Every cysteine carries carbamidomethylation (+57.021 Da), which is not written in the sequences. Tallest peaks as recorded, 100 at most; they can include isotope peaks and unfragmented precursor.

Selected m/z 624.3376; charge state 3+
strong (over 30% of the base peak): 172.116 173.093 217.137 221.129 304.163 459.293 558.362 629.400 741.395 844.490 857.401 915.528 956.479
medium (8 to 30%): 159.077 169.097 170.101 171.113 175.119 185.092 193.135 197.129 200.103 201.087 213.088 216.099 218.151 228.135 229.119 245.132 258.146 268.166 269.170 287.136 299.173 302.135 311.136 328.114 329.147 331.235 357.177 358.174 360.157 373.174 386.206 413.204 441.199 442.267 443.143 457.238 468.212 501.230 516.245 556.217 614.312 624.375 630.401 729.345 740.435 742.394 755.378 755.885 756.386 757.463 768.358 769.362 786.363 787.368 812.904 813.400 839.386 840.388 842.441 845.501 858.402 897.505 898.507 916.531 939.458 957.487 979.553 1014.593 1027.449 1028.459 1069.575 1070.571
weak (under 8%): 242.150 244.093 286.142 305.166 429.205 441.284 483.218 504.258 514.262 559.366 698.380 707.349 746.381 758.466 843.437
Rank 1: TAEAQLDGAVASQAVQLAK
Estimated confidence: confident
Modified residues: none | Calculated mass: 1869.9796 Da | Error: +6.1 ppm | Intensity explained: 56% | Bonds covered: 16 of 18 | Precursor neutral mass: 1869.991 Da | Residues whose order the peaks leave open: T1-A2, A18-K19
Assignments: y2 +AK (218.151) | y3 +L (331.235) | y4 +Q (459.293) | y5 +V (558.362) | y6 +A (629.400) | y7 +Q (757.463) | y8 +S (844.490) | y9 +A (915.528) | y10 +V (1014.593) | b2 +TA (173.093) | b3 +E (302.135) | b4 +A (373.174) | b5 +Q (501.230) | b6 +L (614.312) | b7 +D (729.345) | b8 +G (786.363) | b9 +A (857.401) | b10 +V (956.479) | y4-18 (441.284) | y4-17 (442.267) | y7-17 (740.435) | b5-18 (483.218) | b8-18 (768.358) | b9-18 (839.386) | int(AS) (159.077) | int(AV) (171.113) | int(AQ) (200.103) | int(AE) (201.087) | int(SQ) (216.099) | int(VQ) (228.135) | int(LD) (229.119) | int(QL) (242.150) | int(DGA) (244.093) | int(VAS) (258.146) | int(LDG) (286.142) | int(ASQ) (287.136) | int(QAV) (299.173) | int(EAQ-18) (311.136) | int(EAQ) (329.147) | int(QLD) (357.177) | int(ASQA) (358.174) | int(VASQ) (386.206) | y5 13C (559.366) | y6 13C (630.401) | y7 13C (758.466) | b8-18 13C (769.362) | b8 13C (787.368) | b9-18 13C (840.388) | y8 13C (845.501) | b9 13C (858.402) | y9 13C (916.531) | b10 13C (957.487)
Likely co-fragmented peptide: MLDPDDLINTPKPDER/3 at m/z 623.64, with y1 (175.119) | b2 (245.132) | y2 (304.163) | b3 (360.157) | y4 (516.245) | y6 (741.395) | y7 (842.441)

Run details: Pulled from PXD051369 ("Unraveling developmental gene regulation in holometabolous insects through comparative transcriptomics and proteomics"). Source species: Bombyx mori. Sample details: material: whole animal; time: pupa, day 3 post-pupation; stage: pupa. Enzyme used for proteolysis: trypsin. Fragmentation by HCD; spectra measured on Orbitrap Exploris 480.